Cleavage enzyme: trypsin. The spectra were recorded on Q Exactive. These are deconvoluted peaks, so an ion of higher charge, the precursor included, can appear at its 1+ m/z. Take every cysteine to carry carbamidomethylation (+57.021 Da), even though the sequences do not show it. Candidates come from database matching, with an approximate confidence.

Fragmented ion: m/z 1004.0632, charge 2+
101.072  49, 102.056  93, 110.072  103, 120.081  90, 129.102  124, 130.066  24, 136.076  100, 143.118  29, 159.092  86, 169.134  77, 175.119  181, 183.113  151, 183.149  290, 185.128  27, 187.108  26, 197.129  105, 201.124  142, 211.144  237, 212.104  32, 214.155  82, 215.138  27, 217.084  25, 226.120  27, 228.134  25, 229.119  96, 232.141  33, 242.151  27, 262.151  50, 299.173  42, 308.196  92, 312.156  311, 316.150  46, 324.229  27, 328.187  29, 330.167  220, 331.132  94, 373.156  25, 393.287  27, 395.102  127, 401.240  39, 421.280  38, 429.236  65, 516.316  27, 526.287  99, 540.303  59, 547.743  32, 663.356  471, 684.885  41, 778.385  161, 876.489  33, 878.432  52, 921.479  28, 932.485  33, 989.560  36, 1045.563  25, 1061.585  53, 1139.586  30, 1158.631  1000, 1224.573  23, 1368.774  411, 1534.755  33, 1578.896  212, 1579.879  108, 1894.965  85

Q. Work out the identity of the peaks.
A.
175.119: y1 +R
232.141: y2 +G
663.356: y7
778.385: y8 +N[Deamidated]
1061.585: y11 +IGI
1158.631: y12 +P
1368.774: y14 +PI
684.885: y14++
1578.896: y16 +PL
201.124: b2 +IS
330.167: b3 +E
429.236: b4 +V
526.287: b5 +P
183.113: b2-H2O
312.156: b3-H2O
401.240: a4
169.134: int(VP-CO)
183.149: int(PL-CO)
197.129: int(VP)
211.144: int(PL)
217.084: int(SE)
228.134: int(GAV)
229.119: int(EV)
308.196: int(PLP)
316.150: int(SEV)
324.229: int(LPI)
421.280: int(PLPI)
102.056: Imm-E
120.081: Imm-F

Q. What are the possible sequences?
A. ISEVPLPIPIGIN[Deamidated]GFGAVGR
Confidence: 0.99

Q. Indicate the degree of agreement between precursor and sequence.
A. m/z calculated: 1004.0673. Resulting error: -4.1 ppm.

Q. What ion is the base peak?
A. The ion y12 accounts for m/z 1158.631: the last 12 residues (PIGINGFGAVGR), charge 1+.